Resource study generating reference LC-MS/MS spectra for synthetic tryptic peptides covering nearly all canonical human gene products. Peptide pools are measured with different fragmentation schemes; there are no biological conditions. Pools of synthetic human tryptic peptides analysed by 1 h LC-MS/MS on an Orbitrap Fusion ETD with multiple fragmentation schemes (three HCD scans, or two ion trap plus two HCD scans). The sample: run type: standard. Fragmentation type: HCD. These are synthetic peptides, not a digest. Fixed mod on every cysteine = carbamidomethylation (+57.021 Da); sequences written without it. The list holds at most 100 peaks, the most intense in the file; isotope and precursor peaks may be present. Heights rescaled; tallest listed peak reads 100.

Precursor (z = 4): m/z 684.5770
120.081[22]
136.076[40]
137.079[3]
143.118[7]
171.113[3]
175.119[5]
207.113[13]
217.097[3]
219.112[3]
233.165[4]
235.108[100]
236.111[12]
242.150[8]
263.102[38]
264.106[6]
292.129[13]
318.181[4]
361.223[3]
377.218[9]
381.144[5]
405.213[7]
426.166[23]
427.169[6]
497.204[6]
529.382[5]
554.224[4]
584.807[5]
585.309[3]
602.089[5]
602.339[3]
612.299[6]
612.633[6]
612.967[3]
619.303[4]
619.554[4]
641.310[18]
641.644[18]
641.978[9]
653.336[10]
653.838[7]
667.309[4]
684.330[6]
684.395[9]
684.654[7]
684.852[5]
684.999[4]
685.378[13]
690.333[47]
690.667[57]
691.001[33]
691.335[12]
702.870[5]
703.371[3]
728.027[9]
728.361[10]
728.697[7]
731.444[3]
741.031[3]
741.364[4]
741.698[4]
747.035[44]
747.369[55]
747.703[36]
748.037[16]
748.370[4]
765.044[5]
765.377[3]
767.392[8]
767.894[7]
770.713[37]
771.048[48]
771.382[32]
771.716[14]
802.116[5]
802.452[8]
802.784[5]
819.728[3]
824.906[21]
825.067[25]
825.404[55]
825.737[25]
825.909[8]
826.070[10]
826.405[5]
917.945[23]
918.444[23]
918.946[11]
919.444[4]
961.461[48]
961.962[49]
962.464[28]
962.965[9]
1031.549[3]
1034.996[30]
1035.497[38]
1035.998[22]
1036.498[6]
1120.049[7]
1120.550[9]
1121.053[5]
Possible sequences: {"DFYAGLFSWDEVHHNDASDLLKR": "99%"}
PTMs: none; Chemical formula: C124H175N33O38; Calculated monoisotopic mass: 2734.2776 Da; Mass error: +0.5 ppm; Backbone bonds with an ion: 16 of 22; Neutral mass: 2734.279 Da; Stretches of unproven order: D1-F2, N15-A17, S18-D19, L20-K22
Labelled peaks: 120.081 F immonium | 136.076 Y immonium | 137.079 Y immonium isotope | 143.118 internal-GL-CO | 171.113 internal-GL | 175.119 y1 | 235.108 a2 | 236.111 a2 isotope | 242.150 internal-AGL | 263.102 b2 | 264.106 b2 isotope | 292.129 internal-YAG | 318.181 internal-GLF | 405.213 internal-YAGL | 426.166 b3 | 427.169 b3 isotope | 497.204 b4 | 529.382 y4 | 554.224 b5 | 584.807 y10^2 | 585.309 y10^2 isotope | 612.299 y15^3 | 612.633 y15^3 isotope | 612.967 y15^3 2nd isotope | 641.310 y16^3 | 641.644 y16^3 isotope | 641.978 y16^3 2nd isotope | 653.336 y11^2 | 653.838 y11^2 isotope | 667.309 b6 | 690.333 y17^3 | 690.667 y17^3 isotope | 691.001 y17^3 2nd isotope | 691.335 y17^3 3rd isotope | 702.870 y12^2 | 703.371 y12^2 isotope | 728.027 y18^3 | 728.361 y18^3 isotope | 728.697 y18^3 2nd isotope | 731.444 y6 | 747.035 y19^3 | 747.369 y19^3 isotope | 747.703 y19^3 2nd isotope | 748.037 y19^3 3rd isotope | 767.392 y13^2 | 767.894 y13^2 isotope | 770.713 y20^3 | 771.048 y20^3 isotope | 771.382 y20^3 2nd isotope | 771.716 y20^3 3rd isotope | 824.906 y14^2 | 825.067 y21^3 | 825.404 y21^3 isotope | 825.737 y21^3 2nd isotope | 826.070 y21^3 3rd isotope | 917.945 y15^2 | 918.444 y15^2 isotope | 918.946 y15^2 2nd isotope | 919.444 y15^2 3rd isotope | 961.461 y16^2 | 961.962 y16^2 isotope | 962.464 y16^2 2nd isotope | 962.965 y16^2 3rd isotope | 1031.549 y9 | 1034.996 y17^2 | 1035.497 y17^2 isotope | 1035.998 y17^2 2nd isotope | 1036.498 y17^2 3rd isotope | 1120.049 y19^2 | 1120.550 y19^2 isotope | 1121.053 y19^2 2nd isotope